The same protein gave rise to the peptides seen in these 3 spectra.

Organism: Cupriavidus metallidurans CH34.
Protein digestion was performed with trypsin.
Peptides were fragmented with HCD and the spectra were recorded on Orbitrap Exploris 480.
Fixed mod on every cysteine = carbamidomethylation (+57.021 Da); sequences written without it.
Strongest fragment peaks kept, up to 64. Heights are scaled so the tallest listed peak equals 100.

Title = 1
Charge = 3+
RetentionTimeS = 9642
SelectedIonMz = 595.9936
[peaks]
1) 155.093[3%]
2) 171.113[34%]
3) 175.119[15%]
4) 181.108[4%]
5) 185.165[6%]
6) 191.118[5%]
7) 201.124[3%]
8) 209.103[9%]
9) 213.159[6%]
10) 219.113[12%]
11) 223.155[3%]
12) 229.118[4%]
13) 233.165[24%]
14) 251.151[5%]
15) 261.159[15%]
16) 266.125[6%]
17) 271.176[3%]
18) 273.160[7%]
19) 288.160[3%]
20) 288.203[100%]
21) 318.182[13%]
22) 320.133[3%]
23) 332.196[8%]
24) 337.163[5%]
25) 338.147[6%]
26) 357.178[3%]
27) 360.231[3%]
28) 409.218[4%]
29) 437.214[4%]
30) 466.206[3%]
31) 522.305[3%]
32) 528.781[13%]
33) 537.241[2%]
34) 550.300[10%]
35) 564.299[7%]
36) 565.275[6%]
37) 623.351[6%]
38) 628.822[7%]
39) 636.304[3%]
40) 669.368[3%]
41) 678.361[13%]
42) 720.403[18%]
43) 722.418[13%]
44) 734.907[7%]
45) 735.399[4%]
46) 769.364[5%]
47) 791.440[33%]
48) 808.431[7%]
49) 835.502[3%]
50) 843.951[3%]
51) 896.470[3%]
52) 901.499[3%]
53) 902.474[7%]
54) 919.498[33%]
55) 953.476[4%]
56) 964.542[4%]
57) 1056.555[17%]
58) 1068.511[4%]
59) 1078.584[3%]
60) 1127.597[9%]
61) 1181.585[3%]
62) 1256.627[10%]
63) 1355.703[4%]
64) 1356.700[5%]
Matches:
- VAFLVEAHQAGIFDIR | 99%
Interpreted peaks: 171.113 = b2, 175.119 = y1, 181.108 = int. AH-CO, 185.165 = int. LV-CO, 191.118 = int. AF-CO, 201.124 = int. VE-CO, 209.103 = int. AH, 213.159 = int. LV, 219.113 = int. AF, 229.118 = int. VE, 233.165 = int. FL-CO, 261.159 = int. FL, 266.125 = int. HQ, 271.176 = y2-NH3, 288.203 = y2, 318.182 = b3, 320.133 = int. EAH-H2O, 332.196 = y5(2+), 337.163 = int. AHQ, 338.147 = int. EAH, 437.214 = int. VEAH, 466.206 = int. EAHQ, 528.781 = y9(2+), 550.300 = y4, 564.299 = y10(2+), 628.822 = y11(2+), 678.361 = y12(2+), 720.403 = y6, 734.907 = y13(2+), 791.440 = y7, 808.431 = y14(2+), 843.951 = y15(2+), 901.499 = y8-H2O, 902.474 = y8-NH3, 919.498 = y8, 1056.555 = y9, 1127.597 = y10, 1256.627 = y11, 1355.703 = y12, 1356.700 = y12+i

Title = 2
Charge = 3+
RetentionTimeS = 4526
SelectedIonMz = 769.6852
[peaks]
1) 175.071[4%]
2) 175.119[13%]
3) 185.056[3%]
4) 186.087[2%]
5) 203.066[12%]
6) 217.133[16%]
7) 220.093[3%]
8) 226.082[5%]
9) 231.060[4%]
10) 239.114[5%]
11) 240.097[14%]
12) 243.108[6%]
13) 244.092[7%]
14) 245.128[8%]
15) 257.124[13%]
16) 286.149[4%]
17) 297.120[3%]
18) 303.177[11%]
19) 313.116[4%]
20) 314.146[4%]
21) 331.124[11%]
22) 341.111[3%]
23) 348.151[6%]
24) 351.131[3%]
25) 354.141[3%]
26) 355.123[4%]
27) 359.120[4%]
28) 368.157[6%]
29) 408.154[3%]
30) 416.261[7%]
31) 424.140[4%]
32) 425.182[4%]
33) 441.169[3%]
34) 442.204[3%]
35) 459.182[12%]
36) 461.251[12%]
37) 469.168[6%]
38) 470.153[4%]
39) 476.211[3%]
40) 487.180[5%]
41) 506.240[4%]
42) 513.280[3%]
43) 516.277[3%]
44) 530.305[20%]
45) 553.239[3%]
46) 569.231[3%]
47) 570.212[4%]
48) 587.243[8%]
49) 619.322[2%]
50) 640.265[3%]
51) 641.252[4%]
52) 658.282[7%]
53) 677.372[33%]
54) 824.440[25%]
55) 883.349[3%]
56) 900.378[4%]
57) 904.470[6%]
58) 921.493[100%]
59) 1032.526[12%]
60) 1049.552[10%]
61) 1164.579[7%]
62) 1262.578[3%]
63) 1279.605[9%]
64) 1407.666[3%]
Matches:
- SDQQQANQQDDQPFFNIQR | 99%
Interpreted peaks: 175.071 = a2, 175.119 = y1, 185.056 = b2-H2O, 186.087 = int. AN, 203.066 = b2, 217.133 = int. PF-CO, 231.060 = int. DD, 243.108 = int. NQ, 244.092 = int. DQ, 245.128 = int. PF, 257.124 = int. QQ, 286.149 = y2-NH3, 303.177 = y2, 313.116 = b3-H2O, 314.146 = int. QAN, 331.124 = b3, 359.120 = int. QDD, 416.261 = y3, 441.169 = b4-H2O, 442.204 = int. QQAN, 459.182 = b4, 461.251 = y7(2+), 487.180 = int. QQDD, 506.240 = int. PFFN, 513.280 = y4-NH3, 530.305 = y4, 569.231 = b5-H2O, 570.212 = b5-NH3, 587.243 = b5, 619.322 = int. PFFNI, 640.265 = b6-H2O, 641.252 = b6-NH3, 658.282 = b6, 677.372 = y5, 824.440 = y6, 883.349 = b8-NH3, 900.378 = b8, 904.470 = y7-NH3, 921.493 = y7, 1032.526 = y8-NH3, 1049.552 = y8, 1164.579 = y9, 1262.578 = y10-NH3, 1279.605 = y10, 1407.666 = y11

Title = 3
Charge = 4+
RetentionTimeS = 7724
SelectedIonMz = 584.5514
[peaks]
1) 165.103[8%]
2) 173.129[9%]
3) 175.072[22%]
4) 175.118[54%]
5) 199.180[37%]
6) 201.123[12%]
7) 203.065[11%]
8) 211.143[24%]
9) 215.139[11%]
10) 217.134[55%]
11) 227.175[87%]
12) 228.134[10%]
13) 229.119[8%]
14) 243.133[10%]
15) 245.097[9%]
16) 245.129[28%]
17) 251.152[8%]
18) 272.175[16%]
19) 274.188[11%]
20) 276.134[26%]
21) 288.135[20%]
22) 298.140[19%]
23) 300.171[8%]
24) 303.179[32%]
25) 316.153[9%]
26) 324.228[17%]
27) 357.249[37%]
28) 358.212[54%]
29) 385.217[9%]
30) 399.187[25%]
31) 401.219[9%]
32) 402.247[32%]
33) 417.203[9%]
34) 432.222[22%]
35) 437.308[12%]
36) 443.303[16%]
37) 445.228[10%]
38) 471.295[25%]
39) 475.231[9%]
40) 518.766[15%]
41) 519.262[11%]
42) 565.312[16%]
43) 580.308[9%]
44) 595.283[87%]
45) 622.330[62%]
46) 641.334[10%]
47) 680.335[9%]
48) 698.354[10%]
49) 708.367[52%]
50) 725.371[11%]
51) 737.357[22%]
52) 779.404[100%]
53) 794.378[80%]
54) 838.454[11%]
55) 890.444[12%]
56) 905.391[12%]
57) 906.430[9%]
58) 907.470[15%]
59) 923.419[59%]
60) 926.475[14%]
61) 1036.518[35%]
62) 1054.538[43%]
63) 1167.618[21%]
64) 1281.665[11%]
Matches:
- AGFQAIHLSEINFQALYEQR | 99%
Interpreted peaks: 175.118 = y1, 276.134 = b3, 298.140 = y4(2+), 303.179 = y2, 432.222 = y3, 445.228 = y7-H2O(2+), 475.231 = b5, 518.766 = b10-H2O(2+), 519.262 = b10-NH3(2+), 595.283 = y4, 641.334 = b12(2+), 708.367 = y5, 725.371 = b7, 779.404 = y6, 838.454 = b8, 890.444 = y7-NH3, 907.470 = y7, 1036.518 = b10-H2O, 1054.538 = b10, 1167.618 = b11, 1281.665 = b12

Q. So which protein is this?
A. Protein-export protein SecB (secB, Q1LRT6).

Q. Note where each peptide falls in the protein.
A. SDQQQANQQDDQPFFNIQR (2-20), VAFLVEAHQAGIFDIR (77-92), AGFQAIHLSEINFQALYEQR (126-145).

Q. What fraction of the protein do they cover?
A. The coverage comes to 55 of 172 residues, or 32%.